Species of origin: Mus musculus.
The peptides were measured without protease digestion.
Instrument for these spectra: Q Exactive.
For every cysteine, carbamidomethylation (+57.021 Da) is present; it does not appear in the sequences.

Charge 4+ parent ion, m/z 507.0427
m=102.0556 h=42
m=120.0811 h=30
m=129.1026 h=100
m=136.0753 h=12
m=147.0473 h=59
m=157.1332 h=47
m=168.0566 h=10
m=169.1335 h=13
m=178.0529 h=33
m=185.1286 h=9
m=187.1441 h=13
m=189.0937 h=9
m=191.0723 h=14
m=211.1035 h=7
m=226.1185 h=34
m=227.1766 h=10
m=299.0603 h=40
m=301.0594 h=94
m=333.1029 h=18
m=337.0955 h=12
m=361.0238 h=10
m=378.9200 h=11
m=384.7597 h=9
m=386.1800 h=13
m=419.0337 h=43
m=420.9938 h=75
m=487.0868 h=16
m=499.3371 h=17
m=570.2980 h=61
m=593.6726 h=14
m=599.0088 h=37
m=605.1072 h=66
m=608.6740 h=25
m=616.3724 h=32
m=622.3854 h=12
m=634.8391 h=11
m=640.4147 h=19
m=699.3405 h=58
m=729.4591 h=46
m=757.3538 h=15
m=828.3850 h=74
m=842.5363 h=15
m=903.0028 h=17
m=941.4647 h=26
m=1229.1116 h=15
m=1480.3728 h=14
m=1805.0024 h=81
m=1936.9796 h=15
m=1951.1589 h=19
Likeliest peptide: AIRNDEELNKLLGRVTIA
Conf.: 0.90
PTMs: none
Theoretical neutral mass: 2024.1378 Da
Precursor error: +1.9 ppm
Intensity explained: 35%
Bond coverage: 8 of 17
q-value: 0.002
Observed mass: 2024.142 Da
Matched peaks: 102.0556 -> imm E; 157.1332 -> a2; 185.1286 -> b2; 386.1800 -> internal RND; 570.2980 -> b5; 616.3724 -> y6; 699.3405 -> b6; 729.4591 -> y7; 828.3850 -> b7; 842.5363 -> y8; 903.0028 -> b16-H2O^2; 941.4647 -> b8; 1805.0024 -> b16-H2O